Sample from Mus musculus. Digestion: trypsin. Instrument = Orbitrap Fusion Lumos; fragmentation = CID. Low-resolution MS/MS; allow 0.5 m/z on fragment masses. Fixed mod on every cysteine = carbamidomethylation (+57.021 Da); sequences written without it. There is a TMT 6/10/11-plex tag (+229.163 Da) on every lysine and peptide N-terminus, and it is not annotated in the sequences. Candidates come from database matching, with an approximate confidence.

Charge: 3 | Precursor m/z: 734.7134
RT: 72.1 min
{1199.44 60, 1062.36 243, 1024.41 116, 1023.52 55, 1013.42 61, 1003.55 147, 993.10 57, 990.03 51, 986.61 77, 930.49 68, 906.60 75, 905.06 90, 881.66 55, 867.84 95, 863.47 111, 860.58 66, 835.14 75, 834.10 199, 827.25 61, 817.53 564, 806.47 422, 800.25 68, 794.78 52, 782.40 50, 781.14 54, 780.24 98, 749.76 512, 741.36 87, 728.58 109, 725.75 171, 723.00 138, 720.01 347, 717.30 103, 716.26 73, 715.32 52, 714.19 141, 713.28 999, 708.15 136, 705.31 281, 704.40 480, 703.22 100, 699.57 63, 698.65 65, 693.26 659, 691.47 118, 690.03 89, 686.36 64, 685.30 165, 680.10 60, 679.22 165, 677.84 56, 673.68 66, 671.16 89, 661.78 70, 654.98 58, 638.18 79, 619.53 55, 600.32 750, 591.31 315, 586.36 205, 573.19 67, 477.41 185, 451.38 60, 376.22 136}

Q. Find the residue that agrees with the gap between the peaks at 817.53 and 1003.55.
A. The gap amounts to 186.02; the matching residue is tryptophan (W) at residue mass 186.08.

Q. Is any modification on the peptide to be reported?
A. No, none.

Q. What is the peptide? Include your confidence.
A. CEADELDHWLLNTK 99%

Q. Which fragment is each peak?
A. 600.32 = b8++, 693.26 = b9++, 817.53 = y5, 749.76 = b10++ or y10++, 704.40 = y4, 806.47 = b11++, 591.31 = y3, 1062.36 = b7, 477.41 = y2, 685.30 = y9++, 1003.55 = y6, 376.22 = y1, 863.47 = b12++, 905.06 = b13-H2O++, 986.61 = y6-NH3, 1199.44 = b8

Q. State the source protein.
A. Nesprin-1 (Syne1, Q6ZWR6), residues 6099 to 6112.